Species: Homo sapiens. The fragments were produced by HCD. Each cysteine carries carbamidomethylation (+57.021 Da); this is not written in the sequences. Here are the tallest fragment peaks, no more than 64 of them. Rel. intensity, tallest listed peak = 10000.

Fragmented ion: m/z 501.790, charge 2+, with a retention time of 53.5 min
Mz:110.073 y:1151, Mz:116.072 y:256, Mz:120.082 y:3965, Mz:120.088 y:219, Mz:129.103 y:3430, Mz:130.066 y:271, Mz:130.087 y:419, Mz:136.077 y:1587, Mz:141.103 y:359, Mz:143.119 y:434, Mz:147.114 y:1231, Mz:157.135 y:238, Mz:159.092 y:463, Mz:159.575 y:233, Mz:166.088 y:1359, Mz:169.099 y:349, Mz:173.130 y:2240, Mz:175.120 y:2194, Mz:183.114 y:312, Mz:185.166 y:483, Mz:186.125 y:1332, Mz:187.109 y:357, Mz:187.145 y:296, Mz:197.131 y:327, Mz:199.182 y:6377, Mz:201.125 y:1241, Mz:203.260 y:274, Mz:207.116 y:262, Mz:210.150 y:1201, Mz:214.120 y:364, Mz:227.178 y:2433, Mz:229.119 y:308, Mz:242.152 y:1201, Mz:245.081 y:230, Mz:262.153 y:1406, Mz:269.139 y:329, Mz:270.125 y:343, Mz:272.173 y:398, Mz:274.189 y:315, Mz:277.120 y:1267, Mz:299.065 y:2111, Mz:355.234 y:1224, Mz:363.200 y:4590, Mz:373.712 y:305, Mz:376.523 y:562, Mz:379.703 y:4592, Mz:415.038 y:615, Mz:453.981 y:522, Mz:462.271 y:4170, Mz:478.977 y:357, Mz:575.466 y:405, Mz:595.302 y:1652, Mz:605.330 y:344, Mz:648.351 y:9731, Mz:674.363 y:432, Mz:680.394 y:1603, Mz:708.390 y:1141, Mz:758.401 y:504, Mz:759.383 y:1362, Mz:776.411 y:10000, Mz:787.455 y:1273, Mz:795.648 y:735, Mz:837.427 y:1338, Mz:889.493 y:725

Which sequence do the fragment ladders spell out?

The precursor, m/z 501.790 with charge state 2+, has neutral mass 1001.565 Da.

Here is the y series, read from the C-terminus and starting from water plus a proton (19.018):
y1 175.120: +156.102 = R
y2 262.153: +87.033 = S
y3 363.200: +101.047 = T
y4 462.271: +99.071 = V
y5 648.351: +186.080 = W
y6 776.411: +128.060 = Q
y7 889.493: +113.082 = L/I
Step from the final y ion to the whole peptide (MH+): 113.08 = L/I

The b ions, taken from the N-terminus, build up from a proton (1.007):
b2 227.178: +226.171 = perhaps L/I + L/I
b3 355.234: +128.056 = Q

Matched peptide: LLQWVTSR. Calculated mass: 1001.566 Da. Telling L from I takes more than these masses.

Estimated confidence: confident
Marked peaks: {"776.411": "y6", "648.351": "y5", "199.182": "a2", "379.703": "y6-H2O++", "363.200": "y3", "462.271": "y4", "227.178": "b2", "173.130": "int(VT-CO)", "175.120": "y1", "262.153": "y2", "759.383": "y6-NH3", "201.125": "int(VT)", "355.234": "b3", "242.152": "int(LQ)", "889.493": "y7", "758.401": "y6-H2O", "159.092": "W immonium", "183.114": "int(VT-H2O)"}